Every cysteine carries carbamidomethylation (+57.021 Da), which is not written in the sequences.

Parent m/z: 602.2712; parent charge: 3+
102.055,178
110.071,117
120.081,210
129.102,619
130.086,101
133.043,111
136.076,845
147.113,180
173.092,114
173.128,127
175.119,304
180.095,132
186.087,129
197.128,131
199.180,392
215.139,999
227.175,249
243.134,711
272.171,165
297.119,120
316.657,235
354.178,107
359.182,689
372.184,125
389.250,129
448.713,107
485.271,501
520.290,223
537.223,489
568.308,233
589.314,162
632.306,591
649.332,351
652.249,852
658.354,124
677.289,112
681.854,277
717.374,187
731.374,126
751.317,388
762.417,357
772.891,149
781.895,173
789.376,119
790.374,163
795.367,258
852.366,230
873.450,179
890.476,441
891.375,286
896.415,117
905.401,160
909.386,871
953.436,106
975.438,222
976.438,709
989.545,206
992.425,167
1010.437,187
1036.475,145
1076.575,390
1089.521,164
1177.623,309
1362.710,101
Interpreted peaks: 175.12 is y1, 537.22 is y3, 652.25 is y4, 751.32 is y5, 852.37 is y6, 909.39 is y7, 1010.44 is y8, 372.18 is b4, 485.27 is b5, 632.31 is b6, 316.66 is b6++, 795.37 is b7, 896.42 is b8, 448.71 is b8++, 953.44 is b9, 359.18 is y2-H2O, 891.38 is y7-H2O, 992.43 is y8-H2O, 120.08 is b3-H2O++, 354.18 is b4-H2O, 568.31 is b6-CH4SO, 731.37 is b7-CH4SO, 1036.48 is b10-H2O, 133.04 is imm(C(cam)), 136.08 is imm(Y)
Putative IDs:
1) KGADIM(+15.99)YTGTVDCW(+15.99)R, 0.90
PTMs: oxidation on M6 and oxidation on W14 | Monoisotopic mass: 1803.7920 Da | Precursor mass error: -0.1 ppm | Explained intensity: 46% | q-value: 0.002 | Precursor neutral mass: 1803.792 Da | Order not fixed by the main ion series: K1-D4, C13-W14

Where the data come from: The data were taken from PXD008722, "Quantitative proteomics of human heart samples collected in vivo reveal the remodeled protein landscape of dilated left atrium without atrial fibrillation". Species: Homo sapiens. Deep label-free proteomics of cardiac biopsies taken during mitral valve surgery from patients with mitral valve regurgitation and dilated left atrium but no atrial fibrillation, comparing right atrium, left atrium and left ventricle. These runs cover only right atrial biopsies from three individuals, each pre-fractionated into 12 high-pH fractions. Experimental condition: material: right atrium biopsy; clinical group: mitral valve regurgitation; fraction: 12. Digest: trypsin. Fragmentation by HCD; spectra measured on Q Exactive.